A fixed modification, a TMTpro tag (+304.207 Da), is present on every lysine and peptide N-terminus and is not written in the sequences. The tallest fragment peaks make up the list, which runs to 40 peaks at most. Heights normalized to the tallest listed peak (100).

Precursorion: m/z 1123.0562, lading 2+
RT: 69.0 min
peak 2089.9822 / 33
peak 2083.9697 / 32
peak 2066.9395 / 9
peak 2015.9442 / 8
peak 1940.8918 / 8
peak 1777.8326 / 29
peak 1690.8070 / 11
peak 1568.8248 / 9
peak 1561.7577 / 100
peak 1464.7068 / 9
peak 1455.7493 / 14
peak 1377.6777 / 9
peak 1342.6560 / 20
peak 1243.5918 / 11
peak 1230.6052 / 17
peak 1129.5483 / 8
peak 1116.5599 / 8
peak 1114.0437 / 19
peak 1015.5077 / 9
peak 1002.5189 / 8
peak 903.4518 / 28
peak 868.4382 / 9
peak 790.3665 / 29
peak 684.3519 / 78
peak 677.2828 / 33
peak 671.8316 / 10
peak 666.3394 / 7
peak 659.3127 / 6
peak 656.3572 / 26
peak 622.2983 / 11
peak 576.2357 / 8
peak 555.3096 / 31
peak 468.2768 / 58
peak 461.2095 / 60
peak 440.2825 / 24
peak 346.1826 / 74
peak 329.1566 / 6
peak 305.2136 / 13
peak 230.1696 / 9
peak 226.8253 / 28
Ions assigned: 1561.76 is y14, 684.35 is b3, 346.18 is y3, 461.21 is y4, 468.28 is b1, 677.28 is y6, 555.31 is b2, 1777.83 is y16, 790.37 is y7, 903.45 is y8, 656.36 is a3, 440.28 is a1, 1342.66 is b9, 1114.04 is precursor-H2O 2+, 1230.61 is y11, 1455.75 is b10, 305.21 is intact tag, 1243.59 is b8, 1690.81 is y15, 1015.51 is b6, 1377.68 is y12, 868.44 is b5, 1568.82 is b11, 1464.71 is y13, 1116.56 is y10, 1002.52 is y9, 576.24 is y5, 1129.55 is b7, 666.34 is b3-H2O, 659.31 is int PSFNNV, 329.16 is y3-NH3
Best match: YSEPSFNNVIITDDNGR (high)
Theoretical neutral mass: 2244.0983 Da; Explained intensity: 84%; Cleavages seen: 14 of 16; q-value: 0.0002; Protein's organism: Bdellovibrio bacteriovorus; Neutral mass: 2244.098 Da; Stretches of unproven order: N15-R17

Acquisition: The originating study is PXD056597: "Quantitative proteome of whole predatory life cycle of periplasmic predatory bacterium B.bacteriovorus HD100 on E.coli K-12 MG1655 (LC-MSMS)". Sample organism: Bdellovibrio bacteriovorus HD100. Experimental condition: strain: HD100 and K-12 MG1655; material: cell pellet; genotype: wild type; medium: Ca/HEPES buffer. Digestion enzyme: trypsin. The mass spectrometer used for acquisition was Orbitrap Fusion Lumos.